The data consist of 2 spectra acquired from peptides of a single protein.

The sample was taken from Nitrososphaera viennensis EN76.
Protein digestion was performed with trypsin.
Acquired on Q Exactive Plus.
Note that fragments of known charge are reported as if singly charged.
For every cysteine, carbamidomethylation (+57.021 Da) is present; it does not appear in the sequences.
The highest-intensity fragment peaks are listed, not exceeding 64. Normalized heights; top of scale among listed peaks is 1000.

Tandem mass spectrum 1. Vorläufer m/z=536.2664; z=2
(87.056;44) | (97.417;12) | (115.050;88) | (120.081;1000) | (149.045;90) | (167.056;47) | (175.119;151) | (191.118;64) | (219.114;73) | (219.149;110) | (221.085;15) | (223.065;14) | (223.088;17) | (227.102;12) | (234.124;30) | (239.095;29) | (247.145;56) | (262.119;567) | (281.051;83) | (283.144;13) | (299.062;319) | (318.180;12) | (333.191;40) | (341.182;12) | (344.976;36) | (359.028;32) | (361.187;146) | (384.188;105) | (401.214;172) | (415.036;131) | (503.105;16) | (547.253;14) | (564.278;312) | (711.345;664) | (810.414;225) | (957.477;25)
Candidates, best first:
- (carb)-AFVFYPER 0.90
Assigned peaks: immonium F 120.081 | y5 711.345 | b2 262.119 | y4 564.278 | y6 810.414 | y3 401.214 | y1 175.119 | b3 361.187 | int(FV-28) 219.149 | y3-17 384.188 | b1 115.050 | int(FV) 247.145 | a1 87.056 | a3 333.191 | a2 234.124 | y7 957.477 | y4-17 547.253 | int(PE) 227.102

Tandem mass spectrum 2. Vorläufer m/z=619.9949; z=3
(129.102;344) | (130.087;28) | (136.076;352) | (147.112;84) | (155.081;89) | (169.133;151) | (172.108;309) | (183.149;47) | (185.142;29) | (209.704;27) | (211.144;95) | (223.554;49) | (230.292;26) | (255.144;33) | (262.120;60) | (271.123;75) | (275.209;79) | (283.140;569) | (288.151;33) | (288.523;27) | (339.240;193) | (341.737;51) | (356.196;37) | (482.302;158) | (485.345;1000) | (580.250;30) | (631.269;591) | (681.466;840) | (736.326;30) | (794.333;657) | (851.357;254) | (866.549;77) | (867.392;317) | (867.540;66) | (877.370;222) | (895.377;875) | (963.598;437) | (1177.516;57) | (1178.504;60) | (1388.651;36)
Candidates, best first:
- MRPMDYTPGQPVPLKK 0.99
Assigned peaks: y4 485.345 | b7 895.377 | y6 681.466 | b6 794.333 | b5 631.269 | int(PGQ) 283.140 | y9 963.598 | immonium Y 136.076 | y1-18 129.102 | b7-18 877.370 | int(PLK) 339.240 | y9^2+ 482.302 | int(PL) 211.144 | int(PG) 155.081 | y1 147.112 | y2 275.209 | y8 866.549 | b2-17 271.123 | b10 1177.516 | int(PL-28) 183.149 | b2 288.151 | b10-18^2+ 580.250 | y1-17 130.087

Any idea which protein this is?
4Fe-4S ferredoxin iron-sulfur binding domain protein (NVIE_020610, A0A060HLF0).

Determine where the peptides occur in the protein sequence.
AFVFYPER (45-52), MRPMDYTPGQPVPLKK (71-86).

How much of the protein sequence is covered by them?
They cover 24 of 97 residues (25%).